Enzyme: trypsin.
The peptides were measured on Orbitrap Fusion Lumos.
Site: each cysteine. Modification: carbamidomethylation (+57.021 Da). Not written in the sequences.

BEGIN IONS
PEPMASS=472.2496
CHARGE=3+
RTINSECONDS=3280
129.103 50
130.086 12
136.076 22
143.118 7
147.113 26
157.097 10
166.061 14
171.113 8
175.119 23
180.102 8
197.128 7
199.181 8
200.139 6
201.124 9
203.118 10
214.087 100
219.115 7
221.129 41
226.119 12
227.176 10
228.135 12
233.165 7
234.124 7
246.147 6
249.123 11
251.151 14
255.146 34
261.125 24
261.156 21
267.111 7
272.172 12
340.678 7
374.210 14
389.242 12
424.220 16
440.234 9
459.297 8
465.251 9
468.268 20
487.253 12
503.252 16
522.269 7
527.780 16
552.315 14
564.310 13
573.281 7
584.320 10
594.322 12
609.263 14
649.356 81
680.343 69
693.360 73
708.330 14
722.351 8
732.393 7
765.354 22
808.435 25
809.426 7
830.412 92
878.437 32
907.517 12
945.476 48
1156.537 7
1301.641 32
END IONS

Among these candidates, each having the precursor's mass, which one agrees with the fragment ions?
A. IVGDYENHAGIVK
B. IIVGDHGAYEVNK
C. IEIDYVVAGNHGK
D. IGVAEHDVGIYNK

D, IGVAEHDVGIYNK. Matched fragment ions of the b and y series: 3 for A, 4 for B, 2 for C and 11 for D.

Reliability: secure, 99%
Identified fragments: y1-H2O = 129.103 | y1-NH3 = 130.086 | imm(Y) = 136.076 | a2 = 143.118 | y1 = 147.113 | b2 = 171.113 | int(GVA) = 228.135 | y2 = 261.156 | y3 = 424.220 | b10-H2O^2 = 487.253 | y10^2 = 573.281 | y5 = 594.322 | b7 = 722.351 | y7 = 808.435 | b9 = 878.437 | y8 = 945.476 | y12 = 1301.641